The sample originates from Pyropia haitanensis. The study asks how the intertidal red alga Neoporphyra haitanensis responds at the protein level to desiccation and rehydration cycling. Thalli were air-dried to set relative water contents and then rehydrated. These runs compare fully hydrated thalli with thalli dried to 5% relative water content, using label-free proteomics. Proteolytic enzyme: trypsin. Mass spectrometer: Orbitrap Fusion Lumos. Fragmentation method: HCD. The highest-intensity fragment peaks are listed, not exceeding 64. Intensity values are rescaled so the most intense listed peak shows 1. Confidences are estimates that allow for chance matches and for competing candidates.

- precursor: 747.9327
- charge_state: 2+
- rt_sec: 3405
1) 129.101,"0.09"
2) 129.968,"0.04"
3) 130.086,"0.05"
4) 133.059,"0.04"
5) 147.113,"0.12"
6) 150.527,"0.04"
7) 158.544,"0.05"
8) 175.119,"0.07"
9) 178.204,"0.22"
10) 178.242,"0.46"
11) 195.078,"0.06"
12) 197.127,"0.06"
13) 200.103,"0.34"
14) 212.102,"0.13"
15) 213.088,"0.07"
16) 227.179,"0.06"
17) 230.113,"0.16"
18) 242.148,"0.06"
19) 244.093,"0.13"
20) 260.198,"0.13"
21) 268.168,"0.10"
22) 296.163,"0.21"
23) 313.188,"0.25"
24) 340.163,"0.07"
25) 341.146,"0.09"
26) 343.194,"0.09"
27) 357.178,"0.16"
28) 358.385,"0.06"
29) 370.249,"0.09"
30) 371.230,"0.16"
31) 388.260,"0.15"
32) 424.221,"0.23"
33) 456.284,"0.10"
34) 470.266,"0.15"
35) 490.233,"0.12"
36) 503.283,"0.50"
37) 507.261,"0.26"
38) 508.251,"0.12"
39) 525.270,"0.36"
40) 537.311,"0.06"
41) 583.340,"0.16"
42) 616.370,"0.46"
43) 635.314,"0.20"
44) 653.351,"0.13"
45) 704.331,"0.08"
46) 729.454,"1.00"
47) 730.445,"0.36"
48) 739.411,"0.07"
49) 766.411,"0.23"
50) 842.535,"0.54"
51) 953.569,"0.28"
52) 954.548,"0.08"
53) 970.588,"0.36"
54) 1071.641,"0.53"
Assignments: y1 = 147.113 | y2 = 260.198 | y3 = 388.260 | y4 = 503.283 | y5 = 616.370 | y6 = 729.454 | y7 = 842.535 | y8 = 970.588 | y9 = 1071.641 | b3 = 296.163 | b4 = 424.221 | b5 = 525.270 | b7 = 766.411 | y1-H2O = 129.101 | y1-NH3 = 130.086 | y3-H2O = 370.249 | y3-NH3 = 371.230 | y8-NH3 = 953.569 | b5-H2O = 507.261 | b6-H2O = 635.314 | a2 = 197.127 | a3 = 268.168 | prec-NH3 2+ = 739.411 | AQ internal = 200.103 | QT-H2O internal = 212.102 | QT internal = 230.113 | DQ internal = 244.093 | LAQ internal = 313.188 | IDQ internal = 357.178 | TQII internal = 456.284 | IIDQ internal = 470.266
Best candidate: [-17.0265]-QLAQTQIIIDQIK [almost certain, 99%]
Molecular formula: C67H115N17O21
Cleavages seen: 10 of 12
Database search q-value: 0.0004